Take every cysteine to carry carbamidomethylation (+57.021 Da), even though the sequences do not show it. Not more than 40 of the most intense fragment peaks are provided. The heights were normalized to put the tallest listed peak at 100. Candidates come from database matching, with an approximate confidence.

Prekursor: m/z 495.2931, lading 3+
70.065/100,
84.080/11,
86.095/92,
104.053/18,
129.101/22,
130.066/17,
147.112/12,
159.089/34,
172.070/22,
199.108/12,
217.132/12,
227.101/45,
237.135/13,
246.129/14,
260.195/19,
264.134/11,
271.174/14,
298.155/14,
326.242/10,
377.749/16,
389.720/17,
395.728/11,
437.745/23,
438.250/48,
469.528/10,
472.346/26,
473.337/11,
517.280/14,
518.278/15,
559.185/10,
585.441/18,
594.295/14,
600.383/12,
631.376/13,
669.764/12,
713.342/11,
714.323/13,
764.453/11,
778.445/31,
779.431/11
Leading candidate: VHGFTGNWLVLIK
Chance of being right: 0.90
Other possibilities: -
PTMs: none
Molecular formula: C72H110N18O16
Precursor mass error: +15.3 ppm
Explained intensity: 34%
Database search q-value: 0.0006
Protein: glycine dehydrogenase (aminomethyl-transferring) (gcvP, I3R782)
Location: 318-330
Observed mass: 1482.857 Da
Order not fixed by the main ion series: V1-H2, G3-N7, V10-L11
Fragment ions:
147.112: y1+
260.195: y2+
472.346: y4+
585.441: y5+
237.135: b2+
713.342: b7+
129.101: y1-H2O+
377.749: y6-NH3++
326.242: int LVL
84.080: imm. K-NH3
86.095: imm. L/I
159.089: imm. W

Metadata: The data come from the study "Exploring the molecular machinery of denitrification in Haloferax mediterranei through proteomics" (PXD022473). The material is from Haloferax mediterranei ATCC 33500. The study characterises the membrane proteome of the haloarchaeon Haloferax mediterranei grown anaerobically with nitrate (denitrifying conditions). Membranes were solubilised with Triton X-100 into micelles, which were enriched for denitrification enzymes by two anion-exchange chromatography steps, and the crude extract and eluates were analysed by LC-MS/MS. Experimental condition: strain: R-4 (ATCC 33500); material: membrane fraction (detergent micelles); genotype: wild type; treatment: anaerobic with 50 mM nitrate (denitrifying); time: 6 days anaerobic incubation; medium: 20% salt water with 0.5% yeast extract; extract: Triton X-100 solubilised membrane proteins; method: reversed-phase peptide LC, positive ESI QTOF, Auto MS/MS. Digestion: trypsin. MS/MS fragmentation: CID.